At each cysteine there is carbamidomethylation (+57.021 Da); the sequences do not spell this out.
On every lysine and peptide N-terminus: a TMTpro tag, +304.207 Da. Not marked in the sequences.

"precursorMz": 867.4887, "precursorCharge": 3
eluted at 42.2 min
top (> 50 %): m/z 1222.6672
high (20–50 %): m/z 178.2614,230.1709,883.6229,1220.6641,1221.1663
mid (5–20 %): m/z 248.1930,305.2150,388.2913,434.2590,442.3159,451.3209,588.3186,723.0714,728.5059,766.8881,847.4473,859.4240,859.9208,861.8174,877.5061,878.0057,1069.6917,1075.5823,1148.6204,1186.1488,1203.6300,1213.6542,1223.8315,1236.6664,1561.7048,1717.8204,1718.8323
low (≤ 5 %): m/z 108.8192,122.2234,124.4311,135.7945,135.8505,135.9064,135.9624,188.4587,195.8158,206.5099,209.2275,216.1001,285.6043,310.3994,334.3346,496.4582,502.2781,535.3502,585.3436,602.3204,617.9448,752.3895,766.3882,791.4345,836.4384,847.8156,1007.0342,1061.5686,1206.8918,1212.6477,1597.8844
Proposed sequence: ENAIDRAEQAEADKK
Certainty: 0.50
Next best: ENALDRAEQAEADKK [0.50]
Precursor neutral mass: 2599.444 Da
What each peak is (top candidate): y1 = 451.32, y2 = 883.62, y2(2+) = 442.32, y4 = 1069.69, y4(2+) = 535.35, y9 = 1597.88, y10(2+) = 877.51, y14(3+) = 723.07, b1 = 434.26, b5 = 847.45, b6(2+) = 502.28, b8 = 1203.63, b8(2+) = 602.32, b11(2+) = 766.39, b13 = 1717.82, b13(2+) = 859.42, b14(2+) = 1075.58, precursor-17(3+) = 861.82, cleaved tag = 305.22, b11(2+)+i = 766.89, b13(2+)+i = 859.92, y10(2+)+i = 878.01, b13+i = 1718.83

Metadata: The sample was sourced from Mus musculus. Experimental condition: material: heart. Proteolytic enzyme: trypsin. MS2 spectra: HCD, acquired on Orbitrap Fusion Lumos.